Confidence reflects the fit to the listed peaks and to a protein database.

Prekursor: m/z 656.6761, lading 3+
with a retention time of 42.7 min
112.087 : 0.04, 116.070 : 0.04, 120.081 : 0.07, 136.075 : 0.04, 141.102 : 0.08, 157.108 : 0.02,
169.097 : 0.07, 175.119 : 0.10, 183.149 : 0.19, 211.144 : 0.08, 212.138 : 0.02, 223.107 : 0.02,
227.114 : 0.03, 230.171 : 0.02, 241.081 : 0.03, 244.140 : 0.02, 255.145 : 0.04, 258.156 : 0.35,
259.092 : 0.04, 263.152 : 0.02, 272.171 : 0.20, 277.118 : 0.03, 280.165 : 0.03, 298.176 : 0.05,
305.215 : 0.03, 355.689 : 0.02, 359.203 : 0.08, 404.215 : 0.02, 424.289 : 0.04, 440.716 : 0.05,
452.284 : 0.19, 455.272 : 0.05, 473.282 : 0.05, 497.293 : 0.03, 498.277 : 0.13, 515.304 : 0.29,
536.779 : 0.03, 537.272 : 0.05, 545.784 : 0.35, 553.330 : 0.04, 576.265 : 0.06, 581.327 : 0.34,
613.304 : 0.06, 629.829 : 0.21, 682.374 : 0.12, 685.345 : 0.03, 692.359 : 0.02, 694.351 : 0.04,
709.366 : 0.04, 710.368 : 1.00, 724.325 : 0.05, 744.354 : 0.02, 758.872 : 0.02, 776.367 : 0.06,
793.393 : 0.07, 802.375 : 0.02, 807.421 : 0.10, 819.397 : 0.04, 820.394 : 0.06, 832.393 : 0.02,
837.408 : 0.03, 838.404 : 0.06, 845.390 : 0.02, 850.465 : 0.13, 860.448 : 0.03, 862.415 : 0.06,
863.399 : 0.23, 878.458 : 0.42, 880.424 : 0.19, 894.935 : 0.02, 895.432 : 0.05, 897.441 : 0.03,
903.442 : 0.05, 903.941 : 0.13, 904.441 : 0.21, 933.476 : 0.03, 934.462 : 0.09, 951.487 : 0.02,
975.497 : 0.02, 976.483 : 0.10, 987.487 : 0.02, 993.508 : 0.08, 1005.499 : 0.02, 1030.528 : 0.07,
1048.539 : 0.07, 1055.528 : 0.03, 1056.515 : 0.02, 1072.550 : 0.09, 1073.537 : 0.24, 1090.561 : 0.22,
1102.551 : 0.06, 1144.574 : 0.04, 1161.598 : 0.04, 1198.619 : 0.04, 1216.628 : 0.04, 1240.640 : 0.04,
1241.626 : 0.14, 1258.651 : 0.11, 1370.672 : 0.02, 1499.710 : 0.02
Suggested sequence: (tmtpro)-FEEPAPLSYDSRPR, very strong, 99%
Mass error: -0.4 ppm; Backbone bonds with an ion: 11 of 13; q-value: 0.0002; Protein: Tight junction protein 1 (TJP1, Q07157); Residues: 1132-1145; Protein's organism: Homo sapiens; Order not shown by the fragments: Y9-D10, S11-R12
Ions assigned: y1 +R (175.119); y2 +P (272.171); y4 +SR (515.304); y4^2 (258.156); y6 +YD (793.393); y7 +S (880.424); y7^2 (440.716); y8 +L (993.508); y9 +P (1090.561); y9^2 (545.784); y10 +A (1161.598); y11 +P (1258.651); y11^2 (629.829); y12^2 +E (694.351); y13^2 +E (758.872); b1 +(tmtpro)-F (452.284); b2 +E (581.327); b3 +E (710.368); b4 +P (807.421); b5 +A (878.458); y1-H2O (157.108); y2-NH3 (255.145); y4-H2O (497.293); y4-NH3 (498.277); y5-NH3 (613.304); y6-NH3 (776.367); y7-H2O (862.415); y7-NH3 (863.399); y8-NH3 (976.483); y9-H2O (1072.550); y9-NH3 (1073.537); y9-H2O^2 (536.779); y9-NH3^2 (537.272); y10-NH3 (1144.574); y11-H2O (1240.640); y11-NH3 (1241.626); y12-NH3 (1370.672); y12-H2O^2 (685.345); y13-NH3 (1499.710); b3-H2O (692.359); b5-H2O (860.448); a1 (424.289); a2 (553.330); a3 (682.374); a5 (850.465); internal PA-CO (141.102); internal PA (169.097); internal PL-CO (183.149); internal PL (211.144); internal EE-H2O (241.081); internal SR (244.140); internal EE (259.092); internal PLS-H2O (280.165); internal PLS (298.176); internal PLSYD (576.265); imm. R-NH3 (112.087); imm. F (120.081); imm. Y (136.075); whole tag (305.215)

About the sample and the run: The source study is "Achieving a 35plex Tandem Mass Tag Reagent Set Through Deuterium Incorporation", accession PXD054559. Sample organism: Homo sapiens. Proteolytic enzyme: trypsin. Fragmentation was done with HCD.